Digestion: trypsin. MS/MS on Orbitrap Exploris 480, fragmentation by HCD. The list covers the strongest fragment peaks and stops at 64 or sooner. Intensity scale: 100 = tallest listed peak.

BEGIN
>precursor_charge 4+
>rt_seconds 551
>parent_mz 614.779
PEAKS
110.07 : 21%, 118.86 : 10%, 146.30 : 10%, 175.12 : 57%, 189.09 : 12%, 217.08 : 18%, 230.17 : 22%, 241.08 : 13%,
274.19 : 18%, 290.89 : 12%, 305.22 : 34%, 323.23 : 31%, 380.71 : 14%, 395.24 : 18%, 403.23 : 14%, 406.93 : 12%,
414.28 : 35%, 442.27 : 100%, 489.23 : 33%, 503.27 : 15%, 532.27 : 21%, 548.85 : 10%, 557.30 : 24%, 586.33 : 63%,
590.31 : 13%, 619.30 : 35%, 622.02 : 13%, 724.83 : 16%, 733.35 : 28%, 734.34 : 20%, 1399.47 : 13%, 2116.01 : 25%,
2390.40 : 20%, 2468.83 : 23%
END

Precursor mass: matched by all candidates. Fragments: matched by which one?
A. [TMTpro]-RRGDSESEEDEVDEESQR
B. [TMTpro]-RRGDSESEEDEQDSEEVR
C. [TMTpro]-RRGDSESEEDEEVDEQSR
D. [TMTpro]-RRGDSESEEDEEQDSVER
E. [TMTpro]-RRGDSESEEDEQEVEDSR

Answer: B ([TMTpro]-RRGDSESEEDEQDSEEVR). b and y ions matched to peaks: 5 for A, 10 for B, 5 for C, 6 for D and 6 for E.

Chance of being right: 99%
Annotated peaks:
175.12,y1
274.19,y2
305.22,intact tag
395.24,b4++
403.23,y3
489.23,b10+++
503.27,b6++
532.27,y4
619.30,y5
724.83,b10-NH3++
733.35,b10++
734.34,y6